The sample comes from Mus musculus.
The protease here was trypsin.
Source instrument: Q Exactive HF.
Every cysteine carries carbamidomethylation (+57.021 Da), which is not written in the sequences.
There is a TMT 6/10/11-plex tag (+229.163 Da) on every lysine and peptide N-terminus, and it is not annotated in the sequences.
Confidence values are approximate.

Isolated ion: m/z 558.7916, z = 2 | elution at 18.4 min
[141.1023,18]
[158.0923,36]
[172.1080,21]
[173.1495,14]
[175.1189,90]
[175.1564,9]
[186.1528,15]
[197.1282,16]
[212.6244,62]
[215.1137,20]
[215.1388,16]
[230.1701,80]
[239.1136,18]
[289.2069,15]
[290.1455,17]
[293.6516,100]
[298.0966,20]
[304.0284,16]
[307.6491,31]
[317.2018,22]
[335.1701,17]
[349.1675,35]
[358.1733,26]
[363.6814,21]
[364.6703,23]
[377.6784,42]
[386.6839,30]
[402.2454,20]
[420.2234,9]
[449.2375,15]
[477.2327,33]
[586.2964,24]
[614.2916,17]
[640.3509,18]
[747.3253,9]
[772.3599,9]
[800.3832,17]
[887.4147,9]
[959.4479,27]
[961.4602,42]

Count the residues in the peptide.
It has 8 residues.

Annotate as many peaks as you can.
175.1189	y1
230.1701	cleaved tag
377.6784	b5-H2O^2+
158.0923	y1-NH3
349.1675	b4-H2O^2+
477.2327	b2
386.6839	b5^2+
358.1733	b4^2+
586.2964	a3
317.2018	b1
298.0966	int CH
402.2454	y4
215.1137	y2-NH3
239.1136	int HT
640.3509	y6
800.3832	y7
614.2916	b3
289.2069	a1
449.2375	a2
772.3599	b5

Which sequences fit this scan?
SCHTGLGR (99%)